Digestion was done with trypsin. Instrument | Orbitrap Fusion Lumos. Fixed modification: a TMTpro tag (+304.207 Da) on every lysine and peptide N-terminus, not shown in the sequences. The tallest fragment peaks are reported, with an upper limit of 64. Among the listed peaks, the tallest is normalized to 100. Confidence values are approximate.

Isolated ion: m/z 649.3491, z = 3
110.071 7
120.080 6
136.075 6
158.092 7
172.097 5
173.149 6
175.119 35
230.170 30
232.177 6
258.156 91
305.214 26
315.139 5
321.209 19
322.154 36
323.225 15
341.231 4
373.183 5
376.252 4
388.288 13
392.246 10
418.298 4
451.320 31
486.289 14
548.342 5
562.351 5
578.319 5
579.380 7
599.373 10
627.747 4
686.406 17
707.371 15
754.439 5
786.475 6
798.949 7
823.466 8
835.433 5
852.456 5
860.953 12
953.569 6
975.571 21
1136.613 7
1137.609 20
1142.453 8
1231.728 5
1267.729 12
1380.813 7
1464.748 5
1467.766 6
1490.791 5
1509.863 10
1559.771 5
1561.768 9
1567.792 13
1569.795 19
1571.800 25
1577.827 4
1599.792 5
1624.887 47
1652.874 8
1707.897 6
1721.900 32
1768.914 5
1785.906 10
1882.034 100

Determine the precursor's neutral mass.
Neutral mass: 1945.025 Da; formula: (m/z − 1.00728) × 3.

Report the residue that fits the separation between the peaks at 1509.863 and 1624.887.
The spacing of 115.024 matches aspartate (D), whose residue mass is 115.027.

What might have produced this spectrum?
{"SWEQKLEDM[+15.9949]R": 0.99}

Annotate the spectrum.
- y1-NH3, 158.092
- y1, 175.119
- y2-CH4SO, 258.156
- whole tag, 305.214
- y2, 322.154
- y3-CH4SO, 373.183
- b1, 392.246
- b2, 578.319
- b3, 707.371
- b4, 835.433
- b5, 1267.729
- b6, 1380.813
- y9-CH4SO, 1490.791
- b7, 1509.863
- b8, 1624.887

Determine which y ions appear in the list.
y1 and y2.

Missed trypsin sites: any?
1 in total, after K5.

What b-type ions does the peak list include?
b1, b2, b3, b4, b5, b6, b7 and b8.